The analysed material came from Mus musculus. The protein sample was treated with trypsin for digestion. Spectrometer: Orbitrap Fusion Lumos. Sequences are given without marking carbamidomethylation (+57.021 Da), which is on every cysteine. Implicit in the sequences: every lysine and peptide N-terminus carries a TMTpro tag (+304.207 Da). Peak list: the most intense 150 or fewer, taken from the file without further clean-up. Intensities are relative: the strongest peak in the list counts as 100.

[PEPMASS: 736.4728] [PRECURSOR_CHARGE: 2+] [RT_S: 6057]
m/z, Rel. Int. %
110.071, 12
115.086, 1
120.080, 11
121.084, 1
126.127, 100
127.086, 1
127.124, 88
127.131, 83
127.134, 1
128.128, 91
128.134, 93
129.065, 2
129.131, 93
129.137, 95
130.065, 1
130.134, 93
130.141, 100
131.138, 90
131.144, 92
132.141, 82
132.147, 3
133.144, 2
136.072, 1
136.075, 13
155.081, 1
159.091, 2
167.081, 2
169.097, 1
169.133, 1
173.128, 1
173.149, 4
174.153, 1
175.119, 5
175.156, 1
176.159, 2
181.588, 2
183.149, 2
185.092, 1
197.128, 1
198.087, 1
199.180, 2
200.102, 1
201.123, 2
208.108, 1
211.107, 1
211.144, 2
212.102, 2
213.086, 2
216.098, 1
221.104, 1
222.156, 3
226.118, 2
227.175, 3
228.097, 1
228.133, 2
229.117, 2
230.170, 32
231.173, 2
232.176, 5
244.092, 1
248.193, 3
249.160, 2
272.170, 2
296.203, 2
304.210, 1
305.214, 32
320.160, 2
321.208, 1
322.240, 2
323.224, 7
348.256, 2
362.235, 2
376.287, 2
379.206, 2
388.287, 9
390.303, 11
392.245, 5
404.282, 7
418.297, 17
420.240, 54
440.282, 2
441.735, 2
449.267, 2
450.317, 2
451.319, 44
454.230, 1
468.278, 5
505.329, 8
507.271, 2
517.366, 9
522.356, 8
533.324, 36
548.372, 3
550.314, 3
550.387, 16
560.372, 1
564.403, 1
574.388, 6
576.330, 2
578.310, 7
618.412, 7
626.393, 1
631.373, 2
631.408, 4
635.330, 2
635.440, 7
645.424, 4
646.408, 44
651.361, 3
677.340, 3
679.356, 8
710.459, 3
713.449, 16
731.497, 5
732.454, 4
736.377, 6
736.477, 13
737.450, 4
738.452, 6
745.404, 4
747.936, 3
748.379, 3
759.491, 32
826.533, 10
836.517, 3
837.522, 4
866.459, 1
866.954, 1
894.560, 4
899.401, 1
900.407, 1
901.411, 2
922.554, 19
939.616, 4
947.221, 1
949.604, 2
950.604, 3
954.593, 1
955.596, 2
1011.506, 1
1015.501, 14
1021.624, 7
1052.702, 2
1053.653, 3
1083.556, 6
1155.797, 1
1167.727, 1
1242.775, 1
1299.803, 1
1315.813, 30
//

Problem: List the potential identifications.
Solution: DIILYVK, probability 99%

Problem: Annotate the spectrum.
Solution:
  126.127 tag reporter
  127.124 tag reporter
  127.131 tag reporter
  127.134 tag reporter
  128.128 tag reporter
  128.134 tag reporter
  129.131 tag reporter
  129.137 tag reporter
  130.134 tag reporter
  130.141 tag reporter
  131.138 tag reporter
  131.144 tag reporter
  132.141 tag reporter
  132.147 tag reporter
  133.144 tag reporter
  136.075 Y immonium
  199.180 internal-II-CO
  227.175 internal-II
  305.214 whole tag
  392.245 a1
  420.240 b1
  451.319 y1
  505.329 a2
  533.324 b2
  550.387 y2
  618.412 a3
  646.408 b3
  713.449 y3
  731.497 a4
  759.491 b4
  826.533 y4
  894.560 a5
  922.554 b5
  939.616 y5
  1021.624 b6
  1052.702 y6

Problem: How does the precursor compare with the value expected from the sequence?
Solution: Theoretical m/z 736.4726; mass error +0.2 ppm.

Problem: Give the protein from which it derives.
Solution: eIF5-mimic protein 2 (Bzw1, Q9CQC6), residues 273 to 279.